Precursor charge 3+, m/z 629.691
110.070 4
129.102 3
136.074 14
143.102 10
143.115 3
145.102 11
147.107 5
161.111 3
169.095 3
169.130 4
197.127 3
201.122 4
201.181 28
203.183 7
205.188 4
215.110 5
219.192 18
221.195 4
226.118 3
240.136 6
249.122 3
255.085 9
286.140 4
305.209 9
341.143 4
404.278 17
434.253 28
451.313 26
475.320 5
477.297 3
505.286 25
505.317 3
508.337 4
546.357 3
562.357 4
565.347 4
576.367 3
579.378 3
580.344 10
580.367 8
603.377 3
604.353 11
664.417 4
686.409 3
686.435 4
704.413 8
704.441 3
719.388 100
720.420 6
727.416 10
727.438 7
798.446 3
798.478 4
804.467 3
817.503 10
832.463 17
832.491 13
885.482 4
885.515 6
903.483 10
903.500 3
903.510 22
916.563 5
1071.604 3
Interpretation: (+304.21)-EAVDIAVSAFEK(+304.21)
Match probability: 99%
Runners-up: none close
Molecular formula: C71[13C]14H139N19[15N]2O26
Monoisotopic mass: 1886.0611 Da
Share of listed intensity explained: 50%
Bonds covered: 11 of 11
Stretches of unproven order: none
Fragment matches:
110.070 4 n/a
129.102 3 n/a
136.074 14 n/a
143.102 10 n/a
143.115 3 n/a
145.102 11 n/a
147.107 5 n/a
161.111 3 n/a
169.095 3 n/a
169.130 4 n/a
197.127 3 n/a
201.122 4 n/a
201.181 28 n/a
203.183 7 n/a
205.188 4 n/a
215.110 5 n/a
219.192 18 n/a
221.195 4 n/a
226.118 3 n/a
240.136 6 n/a
249.122 3 n/a
255.085 9 n/a
286.140 4 internal AVD
305.209 9 cleaved tag
341.143 4 n/a
404.278 17 n/a
434.253 28 b1
451.313 26 y1
475.320 5 n/a
477.297 3 a2
505.286 25 b2
505.317 3 n/a
508.337 4 n/a
546.357 3 n/a
562.357 4 y2-H2O
565.347 4 n/a
576.367 3 a3
579.378 3 n/a
580.344 10 n/a
580.367 8 y2
603.377 3 n/a
604.353 11 b3
664.417 4 n/a
686.409 3 n/a
686.435 4 n/a
704.413 8 n/a
704.441 3 n/a
719.388 100 b4
720.420 6 n/a
727.416 10 y11(2+)
727.438 7 y3
798.446 3 n/a
798.478 4 y4
804.467 3 n/a
817.503 10 n/a
832.463 17 b5
832.491 13 n/a
885.482 4 y5
885.515 6 n/a
903.483 10 n/a
903.500 3 n/a
903.510 22 b6
916.563 5 n/a
1071.604 3 b8-H2O

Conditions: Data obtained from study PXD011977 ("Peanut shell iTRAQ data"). Biological source: Arachis hypogaea. Sample details: run type: fraction series; material: shell; extract: high-pH reversed-phase peptide fraction; itraq channels: mixed treatment conditions. Peptides were produced with trypsin as the protease. Acquired on TripleTOF 5600.